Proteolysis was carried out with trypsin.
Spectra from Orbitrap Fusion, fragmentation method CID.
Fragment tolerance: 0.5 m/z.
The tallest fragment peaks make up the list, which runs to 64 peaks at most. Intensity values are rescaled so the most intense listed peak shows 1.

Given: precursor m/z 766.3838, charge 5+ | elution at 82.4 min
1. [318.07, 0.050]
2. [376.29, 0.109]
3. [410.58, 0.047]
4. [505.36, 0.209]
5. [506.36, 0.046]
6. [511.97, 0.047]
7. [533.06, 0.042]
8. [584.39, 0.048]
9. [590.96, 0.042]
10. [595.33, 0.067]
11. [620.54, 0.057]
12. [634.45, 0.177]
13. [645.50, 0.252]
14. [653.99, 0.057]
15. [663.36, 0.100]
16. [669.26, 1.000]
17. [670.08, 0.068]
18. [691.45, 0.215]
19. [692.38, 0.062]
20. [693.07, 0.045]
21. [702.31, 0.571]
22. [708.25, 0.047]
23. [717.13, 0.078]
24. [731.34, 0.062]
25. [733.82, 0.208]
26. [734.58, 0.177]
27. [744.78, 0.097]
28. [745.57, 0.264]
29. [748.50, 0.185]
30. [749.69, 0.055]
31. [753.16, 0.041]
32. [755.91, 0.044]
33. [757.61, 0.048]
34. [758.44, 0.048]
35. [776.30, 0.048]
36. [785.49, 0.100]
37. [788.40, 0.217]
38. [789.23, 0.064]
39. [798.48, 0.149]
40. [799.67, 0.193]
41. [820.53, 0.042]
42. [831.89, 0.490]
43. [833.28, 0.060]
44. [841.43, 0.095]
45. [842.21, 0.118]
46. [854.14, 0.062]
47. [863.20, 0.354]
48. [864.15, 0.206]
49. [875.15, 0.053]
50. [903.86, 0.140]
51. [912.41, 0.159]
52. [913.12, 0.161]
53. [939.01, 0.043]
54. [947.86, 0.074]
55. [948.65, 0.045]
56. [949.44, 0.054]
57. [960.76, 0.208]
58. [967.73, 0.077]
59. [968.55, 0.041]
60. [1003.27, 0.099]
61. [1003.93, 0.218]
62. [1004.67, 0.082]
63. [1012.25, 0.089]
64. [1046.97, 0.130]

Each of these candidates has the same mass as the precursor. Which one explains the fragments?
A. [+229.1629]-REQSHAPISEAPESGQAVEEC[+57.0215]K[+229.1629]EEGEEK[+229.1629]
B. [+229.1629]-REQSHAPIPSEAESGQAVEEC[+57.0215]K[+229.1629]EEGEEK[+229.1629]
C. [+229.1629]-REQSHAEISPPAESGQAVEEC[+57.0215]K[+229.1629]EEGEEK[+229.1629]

Chosen: C ([+229.1629]-REQSHAEISPPAESGQAVEEC[+57.0215]K[+229.1629]EEGEEK[+229.1629]).

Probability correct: 0.99
Peak assignments:
669.26	b17+++
702.31	b18+++
831.89	b13++
863.20	y10++
788.40	b20+++
691.45	y4+
505.36	y2+
960.76	b22+++
634.45	y3+
912.41	y11++
798.48	y9++
903.86	b15++
376.29	y1+
1003.27	b17++
1012.25	y13++
967.73	b16++
692.38	y4+ isotope
949.44	y6+
875.15	b14++
506.36	y2+ isotope
820.53	y5+